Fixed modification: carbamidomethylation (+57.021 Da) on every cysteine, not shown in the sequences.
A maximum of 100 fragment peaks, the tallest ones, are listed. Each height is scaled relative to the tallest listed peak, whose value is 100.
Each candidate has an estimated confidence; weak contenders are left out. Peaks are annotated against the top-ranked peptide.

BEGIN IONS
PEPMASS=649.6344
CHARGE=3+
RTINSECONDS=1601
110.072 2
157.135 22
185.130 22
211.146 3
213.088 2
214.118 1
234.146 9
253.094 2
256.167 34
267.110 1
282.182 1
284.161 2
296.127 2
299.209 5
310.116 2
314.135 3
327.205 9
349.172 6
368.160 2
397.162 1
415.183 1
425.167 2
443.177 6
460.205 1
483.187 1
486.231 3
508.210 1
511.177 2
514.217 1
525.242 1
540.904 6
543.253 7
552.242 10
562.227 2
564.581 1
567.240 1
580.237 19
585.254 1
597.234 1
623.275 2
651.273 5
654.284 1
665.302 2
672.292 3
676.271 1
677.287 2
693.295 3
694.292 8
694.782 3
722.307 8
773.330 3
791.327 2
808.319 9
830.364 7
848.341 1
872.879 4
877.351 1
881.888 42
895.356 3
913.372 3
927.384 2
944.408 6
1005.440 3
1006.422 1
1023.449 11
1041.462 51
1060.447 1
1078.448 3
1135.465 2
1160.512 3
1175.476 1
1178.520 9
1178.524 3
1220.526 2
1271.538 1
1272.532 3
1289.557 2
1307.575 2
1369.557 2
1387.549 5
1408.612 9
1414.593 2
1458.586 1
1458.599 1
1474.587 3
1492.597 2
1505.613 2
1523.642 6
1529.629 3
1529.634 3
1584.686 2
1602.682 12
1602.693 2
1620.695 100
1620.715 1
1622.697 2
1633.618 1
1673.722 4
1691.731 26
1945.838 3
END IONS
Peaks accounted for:
  1620.695 y15
  1041.462 y10
  881.888 y17++
  256.167 b3
  1691.731 y16
  157.135 a2
  185.130 b2
  580.237 internal PDTEH
  1602.682 y15-H2O
  1023.449 y10-H2O
  327.205 b4
  1178.520 y11
  234.146 y2
  1408.612 y13
  543.253 y5
  830.364 y8
  1523.642 y14
  944.408 y9
  443.177 internal PDTE
  349.172 y3
  299.209 a4
  872.879 y17-H2O++
  1673.722 y16-H2O
  1160.512 y11-H2O
  314.135 internal PDT
  486.231 y4
  672.292 y6
  368.160 internal TEH
  927.384 y9-NH3
  110.072 immonium H
  296.127 internal PDT-H2O
  213.088 internal PD
  1289.557 y12-H2O
  677.287 internal PDTEHP
  1505.613 y14-H2O
  253.094 internal HD
  1307.575 y12
  310.116 internal GHD
  483.187 internal DTEH
  267.110 internal EH
  525.242 y5-H2O
  564.581 y16+++
  654.284 y12++
Matches: {"ALAAPDTEHPNGTEGHDSK": "99%"}
Formula: C80H123N25O32
Cleavages seen: 15 of 18
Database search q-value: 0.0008
Source protein: Probable peroxygenase 3 (PXG3, O22788)
Protein positions: 39-57
Precursor neutral mass: 1945.881 Da

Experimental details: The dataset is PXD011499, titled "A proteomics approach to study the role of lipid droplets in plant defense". Taxonomy: Arabidopsis thaliana. Experimental condition: material: leaf lipid droplets. Protease for the digest: trypsin. Instrument: TripleTOF 5600.